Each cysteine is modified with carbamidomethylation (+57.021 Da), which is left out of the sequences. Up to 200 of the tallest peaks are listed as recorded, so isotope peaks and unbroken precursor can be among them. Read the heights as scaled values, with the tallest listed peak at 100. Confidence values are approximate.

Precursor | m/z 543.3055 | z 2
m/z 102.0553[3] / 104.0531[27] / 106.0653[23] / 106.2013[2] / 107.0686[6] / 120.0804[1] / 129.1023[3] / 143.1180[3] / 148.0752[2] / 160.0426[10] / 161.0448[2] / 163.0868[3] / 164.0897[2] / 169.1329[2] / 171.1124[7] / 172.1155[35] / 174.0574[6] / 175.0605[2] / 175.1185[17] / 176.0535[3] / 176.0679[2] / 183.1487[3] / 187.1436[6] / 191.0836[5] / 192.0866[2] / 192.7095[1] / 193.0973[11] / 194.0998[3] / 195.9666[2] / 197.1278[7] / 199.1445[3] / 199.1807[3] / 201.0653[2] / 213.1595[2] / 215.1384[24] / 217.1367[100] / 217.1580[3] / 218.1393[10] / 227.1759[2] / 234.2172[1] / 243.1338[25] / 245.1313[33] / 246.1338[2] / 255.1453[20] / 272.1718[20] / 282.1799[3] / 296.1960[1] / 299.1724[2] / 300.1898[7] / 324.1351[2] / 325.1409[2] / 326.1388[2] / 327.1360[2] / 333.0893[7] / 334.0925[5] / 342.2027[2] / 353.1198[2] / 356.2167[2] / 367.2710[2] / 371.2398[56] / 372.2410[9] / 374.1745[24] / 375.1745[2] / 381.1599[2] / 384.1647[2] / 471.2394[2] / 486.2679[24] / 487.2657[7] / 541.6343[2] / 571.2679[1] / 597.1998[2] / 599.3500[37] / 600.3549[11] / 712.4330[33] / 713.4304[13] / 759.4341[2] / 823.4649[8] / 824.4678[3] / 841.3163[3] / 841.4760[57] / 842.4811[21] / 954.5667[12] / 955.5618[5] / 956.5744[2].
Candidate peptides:
1. MLEILDVPR | 99%
Modified residues: none; Formula: C48H84N12O14S; Theoretical neutral mass: 1084.5951 Da; Precursor error: +1.3 ppm; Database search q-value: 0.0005; Residues whose order the peaks leave open: none
Fragment annotation: 102.0553 = E immonium | 104.0531 = M immonium | 169.1329 = internal-VP-CO | 175.1185 = y1 | 197.1278 = internal-VP | 199.1807 = internal-IL-CO | 215.1384 = internal-LE-CO | 217.1367 = a2 | 218.1393 = a2 iso1 | 227.1759 = internal-IL | 243.1338 = internal-LE | 245.1313 = b2 | 246.1338 = b2 iso1 | 255.1453 = y2-NH3 | 272.1718 = y2 | 342.2027 = internal-ILD | 356.2167 = internal-LEI | 371.2398 = y3 | 372.2410 = y3 iso1 | 374.1745 = b3 | 375.1745 = b3 iso1 | 486.2679 = y4 | 599.3500 = y5 | 600.3549 = y5 iso1 | 712.4330 = y6 | 713.4304 = y6 iso1 | 823.4649 = y7-H2O | 824.4678 = y7-H2O iso1 | 841.4760 = y7 | 842.4811 = y7 iso1 | 954.5667 = y8 | 955.5618 = y8 iso1

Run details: Digestion was done with trypsin. The experiment used Q Exactive as its mass spectrometer.